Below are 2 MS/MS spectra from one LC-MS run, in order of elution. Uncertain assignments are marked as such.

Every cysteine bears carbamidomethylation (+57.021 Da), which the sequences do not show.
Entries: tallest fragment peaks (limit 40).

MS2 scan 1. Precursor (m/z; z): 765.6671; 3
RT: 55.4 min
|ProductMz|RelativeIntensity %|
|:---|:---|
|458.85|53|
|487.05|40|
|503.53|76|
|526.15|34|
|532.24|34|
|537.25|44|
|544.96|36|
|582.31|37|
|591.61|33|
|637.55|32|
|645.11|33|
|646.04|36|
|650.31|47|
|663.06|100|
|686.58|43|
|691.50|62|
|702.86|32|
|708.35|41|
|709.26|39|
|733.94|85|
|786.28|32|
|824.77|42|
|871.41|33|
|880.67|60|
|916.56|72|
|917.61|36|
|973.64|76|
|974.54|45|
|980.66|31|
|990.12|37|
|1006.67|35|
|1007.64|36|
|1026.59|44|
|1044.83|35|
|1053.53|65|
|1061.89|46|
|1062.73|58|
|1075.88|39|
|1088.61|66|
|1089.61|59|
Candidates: unassigned
Observed mass: 2293.979 Da

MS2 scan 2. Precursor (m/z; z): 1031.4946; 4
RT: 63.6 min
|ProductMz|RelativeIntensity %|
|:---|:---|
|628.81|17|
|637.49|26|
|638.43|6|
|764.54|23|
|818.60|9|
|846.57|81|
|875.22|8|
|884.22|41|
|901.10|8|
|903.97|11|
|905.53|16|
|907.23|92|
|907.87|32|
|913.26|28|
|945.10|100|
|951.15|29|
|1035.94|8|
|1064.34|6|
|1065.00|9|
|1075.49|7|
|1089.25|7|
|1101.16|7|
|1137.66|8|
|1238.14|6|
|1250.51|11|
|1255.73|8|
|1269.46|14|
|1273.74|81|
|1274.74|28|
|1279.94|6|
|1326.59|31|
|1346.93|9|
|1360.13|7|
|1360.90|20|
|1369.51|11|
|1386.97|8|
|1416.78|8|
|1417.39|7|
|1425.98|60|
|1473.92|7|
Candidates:
1. IVACASYKPSREESSSGSSHAVMDISLPTGISANEEDLK (90%)
PTMs: only the fixed ones
Organism: Homo sapiens
Observed mass: 4121.949 Da
Fragment annotation:
y12 2+ 637.49
b22 3+ 764.54
y7 818.60
b24 3+ 846.57
b25 3+ 884.22
y8 905.53
b26 3+ 913.26
b27 3+ 951.15
y10 1075.49
b36 3+ 1250.51
y12-H2O 1255.73
b24 2+ 1269.46
y12 1273.74
y12 isotope 1274.74
b38 3+ 1326.59
b26 2+ 1369.51
y13 1386.97
b27-H2O 2+ 1416.78
b27 2+ 1425.98

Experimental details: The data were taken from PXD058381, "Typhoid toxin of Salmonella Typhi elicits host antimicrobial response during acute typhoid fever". The sample was sourced from Homo sapiens. Recorded for this sample: material: blood plasma, immunodepleted of 14 abundant proteins. enzyme=trypsin. The instrument was LTQ Orbitrap Elite, and the fragmentation method was CID. Fragments were measured at unit resolution, so match them within 0.5 m/z.